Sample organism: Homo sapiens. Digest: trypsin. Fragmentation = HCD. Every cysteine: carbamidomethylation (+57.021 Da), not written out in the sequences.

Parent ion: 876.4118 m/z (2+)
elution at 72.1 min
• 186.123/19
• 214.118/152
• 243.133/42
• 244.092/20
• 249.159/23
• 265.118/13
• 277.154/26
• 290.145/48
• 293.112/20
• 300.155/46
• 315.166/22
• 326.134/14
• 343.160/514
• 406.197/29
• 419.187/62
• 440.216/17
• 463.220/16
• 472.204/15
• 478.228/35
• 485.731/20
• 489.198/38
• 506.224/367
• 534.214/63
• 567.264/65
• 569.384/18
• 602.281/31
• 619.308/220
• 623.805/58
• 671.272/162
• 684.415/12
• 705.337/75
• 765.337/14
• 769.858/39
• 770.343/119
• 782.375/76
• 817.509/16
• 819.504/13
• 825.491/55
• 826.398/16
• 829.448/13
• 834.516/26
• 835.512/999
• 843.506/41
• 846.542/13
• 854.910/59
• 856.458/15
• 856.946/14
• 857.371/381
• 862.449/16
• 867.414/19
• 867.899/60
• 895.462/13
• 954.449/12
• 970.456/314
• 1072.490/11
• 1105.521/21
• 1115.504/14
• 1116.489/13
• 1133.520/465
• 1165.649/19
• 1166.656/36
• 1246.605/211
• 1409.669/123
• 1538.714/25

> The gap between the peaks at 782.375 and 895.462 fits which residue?
The gap comes to 113.087. The residue that fits is leucine or isoleucine (L/I), residue mass 113.084.

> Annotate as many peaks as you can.
m/z 186.123: a2
m/z 214.118: b2
m/z 243.133: int LE
m/z 249.159: int YL-CO
m/z 265.118: int EY-CO
m/z 277.154: int YL
m/z 290.145: y2
m/z 293.112: int EY
m/z 315.166: a3
m/z 343.160: b3
m/z 406.197: int LEY
m/z 419.187: y3
m/z 440.216: int YLY
m/z 478.228: a4
m/z 485.731: y8^2
m/z 506.224: b4
m/z 534.214: y4
m/z 567.264: y9^2
m/z 619.308: b5
m/z 623.805: y10^2
m/z 671.272: y5
m/z 705.337: y11^2
m/z 769.858: y12^2
m/z 770.343: y6
m/z 782.375: b6
m/z 826.398: y13^2
m/z 857.371: y7
m/z 867.414: precursor-H2O^2
m/z 867.899: precursor-NH3^2
m/z 895.462: b7
m/z 970.456: y8
m/z 1115.504: y9-H2O
m/z 1116.489: y9-NH3
m/z 1133.520: y9
m/z 1246.605: y10
m/z 1409.669: y11
m/z 1538.714: y12

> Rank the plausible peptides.
1. [Carbamyl]-GLEYLYLSVHDEDR, probability 99%

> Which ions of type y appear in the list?
y2, y3, y4, y5, y6, y7, y8, y9, y10, y11, y12 and y13.

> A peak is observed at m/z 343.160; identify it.
You are looking at b3 at m/z 343.160, which corresponds to the first 3 residues (GLE), charge 1+.